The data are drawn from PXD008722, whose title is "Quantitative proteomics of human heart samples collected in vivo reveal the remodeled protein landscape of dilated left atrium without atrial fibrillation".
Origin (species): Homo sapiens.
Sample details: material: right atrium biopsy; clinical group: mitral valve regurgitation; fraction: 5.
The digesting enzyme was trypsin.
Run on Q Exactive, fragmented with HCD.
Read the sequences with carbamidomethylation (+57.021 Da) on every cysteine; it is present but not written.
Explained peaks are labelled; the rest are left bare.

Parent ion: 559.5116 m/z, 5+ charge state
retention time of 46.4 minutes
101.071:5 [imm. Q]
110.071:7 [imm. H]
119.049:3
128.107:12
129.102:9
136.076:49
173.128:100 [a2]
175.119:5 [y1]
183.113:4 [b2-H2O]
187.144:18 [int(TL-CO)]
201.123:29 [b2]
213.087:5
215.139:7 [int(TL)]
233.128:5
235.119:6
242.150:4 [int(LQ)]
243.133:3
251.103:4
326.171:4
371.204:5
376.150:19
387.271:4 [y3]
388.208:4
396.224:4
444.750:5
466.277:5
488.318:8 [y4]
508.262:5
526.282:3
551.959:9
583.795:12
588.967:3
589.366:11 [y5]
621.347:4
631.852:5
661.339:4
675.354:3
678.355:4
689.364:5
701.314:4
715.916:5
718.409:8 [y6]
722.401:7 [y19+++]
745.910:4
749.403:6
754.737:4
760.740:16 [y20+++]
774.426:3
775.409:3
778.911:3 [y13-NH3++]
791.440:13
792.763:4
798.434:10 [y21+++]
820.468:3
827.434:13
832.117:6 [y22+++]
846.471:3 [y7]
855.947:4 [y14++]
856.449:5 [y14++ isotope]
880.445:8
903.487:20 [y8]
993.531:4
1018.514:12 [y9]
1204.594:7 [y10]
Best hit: SIVTLDGGKLVHLQKWDGQETTLVR (secure)
Precursor error: +1.1 ppm
Backbone bonds with an ion: 15 of 24
From protein: Fatty acid-binding protein, heart (FABP3, P05413)
Species: Homo sapiens
Observed mass: 2792.522 Da